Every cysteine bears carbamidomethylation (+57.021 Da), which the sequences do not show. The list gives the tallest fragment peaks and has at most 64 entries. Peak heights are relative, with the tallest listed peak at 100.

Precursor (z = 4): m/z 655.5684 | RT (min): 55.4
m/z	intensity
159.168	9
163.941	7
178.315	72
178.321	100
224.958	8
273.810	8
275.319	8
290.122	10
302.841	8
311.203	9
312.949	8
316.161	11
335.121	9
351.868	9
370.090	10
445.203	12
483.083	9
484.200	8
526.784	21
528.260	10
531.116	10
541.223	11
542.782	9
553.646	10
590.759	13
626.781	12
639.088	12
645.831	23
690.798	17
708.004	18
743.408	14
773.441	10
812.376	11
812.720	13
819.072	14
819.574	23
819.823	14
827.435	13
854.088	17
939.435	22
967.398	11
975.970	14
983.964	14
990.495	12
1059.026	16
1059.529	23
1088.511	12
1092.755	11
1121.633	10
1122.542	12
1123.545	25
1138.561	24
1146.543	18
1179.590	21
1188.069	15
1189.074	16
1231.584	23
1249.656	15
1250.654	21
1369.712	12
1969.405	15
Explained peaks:
z8++	484.200
z9++	541.223
z10++	590.759
z12++	690.798
c7	743.408
y22+++	812.376
c16++	827.435
z17++	939.435
z8	967.398
c19++	990.495
c20++	1059.026
c20++ M+1	1059.529
z20++	1088.511
c21++	1123.545
c22++	1188.069
c23++	1231.584
c13	1369.712
Sequence: ALENAINNLRGGEAVNDPNHEESR
Assignment confidence: secure, 99%
Mods: none | Chemical formula: C106H171N37O41 | Matched intensity: 27% | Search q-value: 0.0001 | Observed mass: 2618.244 Da

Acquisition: Recorded for this sample: organism: Homo sapiens; method: Orbitrap Fusion Lumos, trypsin digest, EThcD. Enzyme used for proteolysis: trypsin. The technique used to fragment the peptides was EThcD.